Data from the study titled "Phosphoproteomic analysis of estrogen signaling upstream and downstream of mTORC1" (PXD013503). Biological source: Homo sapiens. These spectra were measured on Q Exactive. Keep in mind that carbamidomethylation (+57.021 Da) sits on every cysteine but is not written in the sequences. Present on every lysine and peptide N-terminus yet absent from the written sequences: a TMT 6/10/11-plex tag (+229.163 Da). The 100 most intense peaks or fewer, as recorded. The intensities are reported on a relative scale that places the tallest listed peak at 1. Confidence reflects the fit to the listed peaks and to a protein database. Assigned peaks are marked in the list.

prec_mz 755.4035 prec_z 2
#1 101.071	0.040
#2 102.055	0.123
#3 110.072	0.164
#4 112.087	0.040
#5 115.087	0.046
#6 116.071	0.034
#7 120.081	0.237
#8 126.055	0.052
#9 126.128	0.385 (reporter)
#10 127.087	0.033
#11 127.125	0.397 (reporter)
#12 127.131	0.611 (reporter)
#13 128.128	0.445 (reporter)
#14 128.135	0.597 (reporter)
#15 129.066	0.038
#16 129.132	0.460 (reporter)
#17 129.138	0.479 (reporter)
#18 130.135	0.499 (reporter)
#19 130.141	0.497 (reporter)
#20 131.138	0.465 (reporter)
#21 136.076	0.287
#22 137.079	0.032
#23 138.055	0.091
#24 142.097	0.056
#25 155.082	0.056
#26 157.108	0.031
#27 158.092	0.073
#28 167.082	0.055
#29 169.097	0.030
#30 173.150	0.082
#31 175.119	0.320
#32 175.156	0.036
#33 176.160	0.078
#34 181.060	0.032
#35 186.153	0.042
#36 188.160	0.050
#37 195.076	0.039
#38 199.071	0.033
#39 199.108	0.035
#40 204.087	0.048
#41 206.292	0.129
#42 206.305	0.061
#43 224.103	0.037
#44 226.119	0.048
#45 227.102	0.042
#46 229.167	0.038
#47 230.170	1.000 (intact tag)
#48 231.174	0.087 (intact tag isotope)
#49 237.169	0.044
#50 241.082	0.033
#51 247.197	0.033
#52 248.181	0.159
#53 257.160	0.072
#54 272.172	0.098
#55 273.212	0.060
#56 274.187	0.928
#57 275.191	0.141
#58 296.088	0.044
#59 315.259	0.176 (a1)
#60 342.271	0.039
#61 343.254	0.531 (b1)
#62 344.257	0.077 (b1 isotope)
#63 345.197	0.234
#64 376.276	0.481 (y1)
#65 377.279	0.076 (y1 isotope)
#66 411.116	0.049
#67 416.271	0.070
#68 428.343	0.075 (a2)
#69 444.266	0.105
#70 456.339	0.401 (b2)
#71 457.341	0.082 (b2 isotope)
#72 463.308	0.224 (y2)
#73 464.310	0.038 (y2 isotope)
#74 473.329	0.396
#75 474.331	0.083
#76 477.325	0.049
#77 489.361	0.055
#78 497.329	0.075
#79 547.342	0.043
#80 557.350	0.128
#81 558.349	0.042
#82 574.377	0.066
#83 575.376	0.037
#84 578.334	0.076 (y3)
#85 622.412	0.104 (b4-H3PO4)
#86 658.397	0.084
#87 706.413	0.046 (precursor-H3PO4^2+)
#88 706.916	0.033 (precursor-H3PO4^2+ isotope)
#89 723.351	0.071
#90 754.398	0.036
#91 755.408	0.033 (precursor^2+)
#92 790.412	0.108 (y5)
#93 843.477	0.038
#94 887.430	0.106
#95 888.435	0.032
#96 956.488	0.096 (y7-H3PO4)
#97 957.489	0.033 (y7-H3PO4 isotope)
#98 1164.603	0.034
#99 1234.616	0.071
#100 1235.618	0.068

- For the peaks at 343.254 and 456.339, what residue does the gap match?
  For a gap of 113.085, the match is leucine or isoleucine (L/I), with residue mass 113.084.

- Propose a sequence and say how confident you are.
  {"IIPS[Phospho]PDDSK": "secure"}